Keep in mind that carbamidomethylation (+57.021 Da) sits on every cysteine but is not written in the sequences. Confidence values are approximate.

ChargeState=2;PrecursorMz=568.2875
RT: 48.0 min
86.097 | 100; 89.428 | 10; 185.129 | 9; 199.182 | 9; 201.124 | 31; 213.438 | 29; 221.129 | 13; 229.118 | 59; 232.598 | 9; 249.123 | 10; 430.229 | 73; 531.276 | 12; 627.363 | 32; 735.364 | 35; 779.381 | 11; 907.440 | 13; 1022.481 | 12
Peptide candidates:
1) LDATGFTPADK (99%)
Modifications: none
Theoretical neutral mass: 1134.5557 Da
Mass error: +4.2 ppm
Matched intensity: 74%
Backbone bonds with an ion: 5 of 10
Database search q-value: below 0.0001
Order not fixed by the main ion series: A3-T4, G5-F6, P8-K11
Fragment ions: Imm-L/I = 86.10 | a2+ = 201.12 | internal FT-CO = 221.13 | b2+ = 229.12 | internal FT = 249.12 | y4+ = 430.23 | y5+ = 531.28 | y7+ = 735.36 | y10+ = 1022.48

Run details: The sample material stems from Microbacterium sp. The sample: strain: Viu2A. The protein sample was treated with trypsin for digestion. MS/MS acquired on Q Exactive HF.